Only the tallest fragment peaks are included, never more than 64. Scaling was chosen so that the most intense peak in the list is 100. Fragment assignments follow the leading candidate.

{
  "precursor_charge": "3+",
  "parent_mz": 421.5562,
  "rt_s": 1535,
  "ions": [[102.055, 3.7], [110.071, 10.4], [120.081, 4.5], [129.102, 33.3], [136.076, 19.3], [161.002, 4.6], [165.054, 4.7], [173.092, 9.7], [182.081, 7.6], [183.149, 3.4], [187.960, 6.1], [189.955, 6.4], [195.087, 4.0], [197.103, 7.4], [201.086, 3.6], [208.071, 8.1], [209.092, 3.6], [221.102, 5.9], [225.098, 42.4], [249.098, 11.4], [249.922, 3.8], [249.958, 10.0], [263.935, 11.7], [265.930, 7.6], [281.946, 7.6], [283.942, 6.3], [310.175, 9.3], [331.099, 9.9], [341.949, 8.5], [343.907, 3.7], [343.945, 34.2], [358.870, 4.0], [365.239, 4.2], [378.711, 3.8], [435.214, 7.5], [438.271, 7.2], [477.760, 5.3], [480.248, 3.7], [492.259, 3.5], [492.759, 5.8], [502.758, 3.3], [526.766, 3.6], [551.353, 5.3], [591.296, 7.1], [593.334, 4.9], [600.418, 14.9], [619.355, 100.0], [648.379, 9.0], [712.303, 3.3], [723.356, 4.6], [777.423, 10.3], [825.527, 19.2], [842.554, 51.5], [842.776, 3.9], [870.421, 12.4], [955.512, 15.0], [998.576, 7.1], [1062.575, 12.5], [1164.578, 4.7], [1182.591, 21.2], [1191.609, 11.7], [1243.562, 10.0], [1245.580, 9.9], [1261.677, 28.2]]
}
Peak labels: y1 182.081, y2 310.175, y3 438.271, y4 551.353, y8 1062.575, y9 1191.609, b2 201.086, b6 712.303, y8-64 998.576, a2 173.092, E immonium 102.055, H immonium 110.071, Y immonium 136.076
Putative IDs: {"AEM[Oxidation]HNILKKY": "90%"}
Modified residues: oxidation on M3; Bonds covered: 6 of 9; Measured neutral mass: 1261.647 Da; Order not fixed by the main ion series: M3-I6

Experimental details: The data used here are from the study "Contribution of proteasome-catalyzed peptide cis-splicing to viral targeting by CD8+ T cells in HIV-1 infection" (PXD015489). Sample source (organism): Homo sapiens. Cells lysed, HLA-I complexes immunoprecipitated with W6/32, peptides acid-eluted, RP-HPLC fractionated (odd/even pools without beta2-microglobulin), label-free LC-MS/MS on Orbitrap Fusion Lumos with de novo sequencing. Sample details: strain: C8166; material: T cell line cells; treatment: uninfected; extract: HLA class I-bound peptides (W6/32 immunoprecipitation). These are peptides measured without any protease digest. Tandem mass spectra were obtained on Orbitrap Fusion Lumos.